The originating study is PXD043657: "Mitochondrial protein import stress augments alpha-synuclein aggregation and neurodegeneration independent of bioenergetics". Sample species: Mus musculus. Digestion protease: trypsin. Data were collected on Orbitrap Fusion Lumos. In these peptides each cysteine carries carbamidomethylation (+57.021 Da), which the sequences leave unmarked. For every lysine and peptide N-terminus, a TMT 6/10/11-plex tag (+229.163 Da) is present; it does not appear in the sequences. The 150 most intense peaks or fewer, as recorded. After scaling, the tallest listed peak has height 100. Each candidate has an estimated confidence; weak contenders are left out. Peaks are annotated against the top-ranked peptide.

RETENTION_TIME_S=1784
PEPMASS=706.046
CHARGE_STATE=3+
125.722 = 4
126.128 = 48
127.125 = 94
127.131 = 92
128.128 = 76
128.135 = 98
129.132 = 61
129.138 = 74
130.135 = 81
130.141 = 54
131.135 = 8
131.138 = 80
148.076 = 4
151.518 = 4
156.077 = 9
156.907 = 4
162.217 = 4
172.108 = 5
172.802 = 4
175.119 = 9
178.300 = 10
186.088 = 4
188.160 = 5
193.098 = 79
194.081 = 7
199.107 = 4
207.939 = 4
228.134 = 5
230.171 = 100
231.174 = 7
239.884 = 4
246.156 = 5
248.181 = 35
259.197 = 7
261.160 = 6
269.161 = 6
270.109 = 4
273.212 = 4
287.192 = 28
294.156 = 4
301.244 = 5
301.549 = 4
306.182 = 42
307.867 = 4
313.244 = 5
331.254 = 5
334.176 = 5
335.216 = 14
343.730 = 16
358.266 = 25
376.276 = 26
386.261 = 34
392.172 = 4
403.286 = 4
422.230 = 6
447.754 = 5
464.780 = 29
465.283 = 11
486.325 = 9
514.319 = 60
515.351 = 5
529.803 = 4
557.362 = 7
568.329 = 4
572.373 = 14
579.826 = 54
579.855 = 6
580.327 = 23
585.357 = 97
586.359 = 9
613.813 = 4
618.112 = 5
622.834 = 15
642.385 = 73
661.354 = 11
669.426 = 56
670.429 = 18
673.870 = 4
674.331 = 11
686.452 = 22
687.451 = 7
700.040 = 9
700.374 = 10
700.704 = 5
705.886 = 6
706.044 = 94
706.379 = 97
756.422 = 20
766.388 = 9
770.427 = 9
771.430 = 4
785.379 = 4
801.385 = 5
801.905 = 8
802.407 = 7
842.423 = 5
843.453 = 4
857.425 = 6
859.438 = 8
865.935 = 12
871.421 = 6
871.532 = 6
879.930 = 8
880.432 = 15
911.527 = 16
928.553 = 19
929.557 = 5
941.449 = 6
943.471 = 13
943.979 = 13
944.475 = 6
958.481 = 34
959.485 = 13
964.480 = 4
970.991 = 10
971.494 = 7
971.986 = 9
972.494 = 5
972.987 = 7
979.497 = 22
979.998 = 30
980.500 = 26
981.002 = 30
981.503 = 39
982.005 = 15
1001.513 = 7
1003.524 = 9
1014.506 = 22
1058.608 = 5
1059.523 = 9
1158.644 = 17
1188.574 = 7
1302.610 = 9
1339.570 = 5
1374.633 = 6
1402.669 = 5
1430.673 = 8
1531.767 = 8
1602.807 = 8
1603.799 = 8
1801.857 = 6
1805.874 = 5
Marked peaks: y1 +K at 376.28, y4 +PGR at 686.45, y4^2 at 343.73, y6 +GQ at 871.53, y7 +G at 928.55, y7^2 at 464.78, y9 +TE at 1158.64, y9^2 at 579.83, y13 at 1531.77, y13^2 at 766.39, y14 +A at 1602.81, y14^2 at 801.91, y15^2 +Q at 865.94, b1 +G at 287.19, b2 +V at 386.26, b3 +Q at 514.32, b4 +A at 585.36, b6 +GN at 756.42, b7 +S at 843.45, b8 +D at 958.48, b9 +T at 1059.52, b10 +E at 1188.57, b12 +GG at 1302.61, b13 +Q at 1430.67, y2-NH3 at 515.35, y3-NH3 at 572.37, y4-NH3 at 669.43, y4-NH3^2 at 335.22, y7-NH3 at 911.53, y15-NH3^2 at 857.43, b4-NH3 at 568.33, b8-NH3 at 941.45, a1 at 259.20, a2 at 358.27, a3 at 486.33, a4 at 557.36, a13 at 1402.67, parent-H2O^3 at 700.04, parent^3 at 706.04, int GQ at 186.09, int VQ at 228.13, cleaved tag at 230.17, tag reporter at 126.13, tag reporter at 127.13, tag reporter at 127.13, tag reporter at 128.13, tag reporter at 128.14, tag reporter at 129.13, tag reporter at 129.14, tag reporter at 130.14, tag reporter at 130.14, tag reporter at 131.14, tag reporter at 131.14, cleaved tag 13C at 231.17, y7^2 13C at 465.28, y9^2 13C at 580.33, b4 13C at 586.36, y4-NH3 13C at 670.43, y4 13C at 687.45, parent-H2O^3 13C at 700.37, parent-H2O^3 13C2 at 700.70, parent^3 13C at 706.38, y14^2 13C at 802.41, y7 13C at 929.56, b8 13C at 959.49, y14 13C at 1603.80
Rank 1: GVQAGNSDTEGGQPGRK
Est. probability: 0.99
Mods: only the fixed ones
Chemical formula: C81[13C]8H148N26[15N]2O31
Intensity explained: 70%
Bonds covered: 13 of 16
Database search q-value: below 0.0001
From protein: Apoptotic chromatin condensation inducer in the nucleus (Acin1, Q9JIX8)
Organism: Mus musculus
Observed mass: 2115.116 Da